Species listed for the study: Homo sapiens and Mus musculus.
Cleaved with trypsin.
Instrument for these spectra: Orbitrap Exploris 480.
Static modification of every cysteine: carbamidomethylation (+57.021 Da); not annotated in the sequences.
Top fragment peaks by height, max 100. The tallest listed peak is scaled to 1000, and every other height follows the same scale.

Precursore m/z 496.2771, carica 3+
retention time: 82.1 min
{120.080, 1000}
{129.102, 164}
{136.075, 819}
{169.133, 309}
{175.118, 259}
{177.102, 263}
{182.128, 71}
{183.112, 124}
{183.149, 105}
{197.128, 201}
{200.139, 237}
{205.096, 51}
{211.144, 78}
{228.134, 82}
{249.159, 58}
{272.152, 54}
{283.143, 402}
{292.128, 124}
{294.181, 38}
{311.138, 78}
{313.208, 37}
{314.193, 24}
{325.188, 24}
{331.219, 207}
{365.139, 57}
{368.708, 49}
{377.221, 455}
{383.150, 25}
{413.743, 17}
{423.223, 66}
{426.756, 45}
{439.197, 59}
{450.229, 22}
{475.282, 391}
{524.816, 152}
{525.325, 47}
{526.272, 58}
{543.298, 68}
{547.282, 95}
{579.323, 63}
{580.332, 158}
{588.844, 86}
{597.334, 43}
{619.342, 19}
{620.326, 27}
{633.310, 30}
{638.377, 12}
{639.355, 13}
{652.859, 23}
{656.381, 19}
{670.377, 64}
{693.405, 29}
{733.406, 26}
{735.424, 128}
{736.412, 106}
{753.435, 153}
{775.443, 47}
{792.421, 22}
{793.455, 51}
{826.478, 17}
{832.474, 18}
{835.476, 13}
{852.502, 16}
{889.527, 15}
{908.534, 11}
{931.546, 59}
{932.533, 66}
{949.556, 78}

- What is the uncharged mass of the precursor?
  1485.809 Da. Working: subtract the proton mass 1.00728 from the m/z, then multiply by 3.

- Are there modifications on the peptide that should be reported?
  Modifications to report: none.

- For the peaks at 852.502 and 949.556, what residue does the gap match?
  A gap of 97.054 fits proline (P), residue mass 97.053.

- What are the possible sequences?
  FYQVPVPLPDRR - almost certain, 99%

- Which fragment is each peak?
  Imm-F 120.08, Imm-Y 136.08, internal VP-CO 169.13, y1 175.12, internal PL-CO 183.15, internal VP 197.13, internal QV-CO 200.14, internal PL 211.14, internal QV 228.13, y4²⁺ 272.15, a2 283.14, internal YQ 292.13, internal PVP 294.18, b2 311.14, y2-H2O 313.21, y2-NH3 314.19, internal QVP 325.19, y2 331.22, y6-NH3²⁺ 368.71, y6²⁺ 377.22, internal PLPD 423.22, y7²⁺ 426.76, b3 439.20, y8²⁺ 475.28, y9²⁺ 524.82, y4-NH3 526.27, y4 543.30, internal PLPDR 579.32, y10-NH3²⁺ 580.33, y10²⁺ 588.84, internal PVPLPD 619.34, y5-H2O 638.38, y5-NH3 639.36, y5 656.38, y11²⁺ 670.38, y6-H2O 735.42, y6-NH3 736.41, y6 753.44, y7-NH3 835.48, y7 852.50, y8-H2O 931.55, y8-NH3 932.53, y8 949.56

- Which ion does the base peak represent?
  Peak at m/z 120.080, assigned Imm-F: the immonium ion of phenylalanine.

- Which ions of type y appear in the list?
  y1, y2, y4, y5, y6, y7, y8, y9, y10 and y11.

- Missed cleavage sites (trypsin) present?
  1 found, after R11.